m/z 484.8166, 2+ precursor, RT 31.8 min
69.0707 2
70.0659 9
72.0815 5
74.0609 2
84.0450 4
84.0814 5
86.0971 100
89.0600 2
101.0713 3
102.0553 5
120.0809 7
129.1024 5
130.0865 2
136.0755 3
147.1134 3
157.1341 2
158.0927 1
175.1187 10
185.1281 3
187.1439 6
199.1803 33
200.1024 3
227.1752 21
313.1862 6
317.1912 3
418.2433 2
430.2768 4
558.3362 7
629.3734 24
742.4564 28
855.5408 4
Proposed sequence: ILIAQIAAR - secure
Calculated mass: 967.6179 Da; Mass error: +0.8 ppm; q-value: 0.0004; Species: Leishmania mexicana; Precursor neutral mass: 967.619 Da; Residues the ladder does not order: none
Interpreted peaks: 84.0450 Imm-Q-NH3 | 86.0971 Imm-L/I | 101.0713 Imm-Q | 157.1341 internal-IA-CO | 158.0927 y1-NH3 | 175.1187 y1 | 185.1281 internal-IA | 199.1803 a2 | 200.1024 internal-AQ | 227.1752 b2 | 313.1862 internal-IAQ | 317.1912 y3 | 430.2768 y4 | 558.3362 y5 | 629.3734 y6 | 742.4564 y7 | 855.5408 y8

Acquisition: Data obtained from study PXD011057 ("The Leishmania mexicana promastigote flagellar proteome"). Material from Leishmania mexicana MHOM/GT/2001/U1103 was analysed. Calcium shock and shearing, sucrose gradient centrifugation, 1% octylglucoside soluble/insoluble split; SDS-PAGE lanes cut into eight gel slices, TCEP/iodoacetamide, PNGase F deglycosylation, trypsin digestion, C18 desalting; Ultimate 3000 RSLCnano coupled to Q Exactive Orbitrap. The proteins underwent trypsin digestion. The peptides were measured on Q Exactive.